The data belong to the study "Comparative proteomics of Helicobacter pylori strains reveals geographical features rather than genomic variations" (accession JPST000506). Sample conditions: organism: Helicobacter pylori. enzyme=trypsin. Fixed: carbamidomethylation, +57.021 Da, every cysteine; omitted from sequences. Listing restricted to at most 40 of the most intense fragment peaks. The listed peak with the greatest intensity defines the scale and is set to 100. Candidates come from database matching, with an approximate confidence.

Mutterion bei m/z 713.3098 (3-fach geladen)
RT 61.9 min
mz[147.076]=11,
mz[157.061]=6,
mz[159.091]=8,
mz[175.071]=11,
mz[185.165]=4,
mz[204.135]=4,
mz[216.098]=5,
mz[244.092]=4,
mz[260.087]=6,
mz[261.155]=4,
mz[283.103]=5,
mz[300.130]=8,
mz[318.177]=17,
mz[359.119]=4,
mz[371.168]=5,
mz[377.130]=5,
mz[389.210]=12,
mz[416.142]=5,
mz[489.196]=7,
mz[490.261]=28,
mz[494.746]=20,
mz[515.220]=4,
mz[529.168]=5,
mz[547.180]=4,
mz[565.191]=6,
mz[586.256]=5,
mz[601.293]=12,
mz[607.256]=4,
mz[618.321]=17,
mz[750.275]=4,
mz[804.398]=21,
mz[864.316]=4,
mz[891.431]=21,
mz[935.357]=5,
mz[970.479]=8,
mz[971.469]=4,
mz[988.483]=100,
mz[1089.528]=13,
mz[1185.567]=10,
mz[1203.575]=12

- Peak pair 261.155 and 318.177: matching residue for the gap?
  Between the peaks lies a gap of 57.022, matching glycine (G), for which the residue mass is 57.021.

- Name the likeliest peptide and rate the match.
  SSSN(deam)GMANNANTPSWQTAGGGK
Certainty: 99%

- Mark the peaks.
  y2: 204.135
y3: 261.155
y4: 318.177
y5: 389.210
y6: 490.261
y7: 618.321
y8: 804.398
y9: 891.431
y10: 988.483
y10++: 494.746
y11: 1089.528
y12: 1203.575
b2: 175.071
b4: 377.130
b6: 565.191
b8: 750.275
b9: 864.316
b10: 935.357
y7-NH3: 601.293
y10-H2O: 970.479
y12-H2O: 1185.567
b2-H2O: 157.061
b3-H2O: 244.092
b4-H2O: 359.119
b5-H2O: 416.142
b6-H2O: 547.180
a2: 147.076
int NT: 216.098
int SN(deam)G: 260.087
int ANN: 300.130
int PSW: 371.168
imm. W: 159.091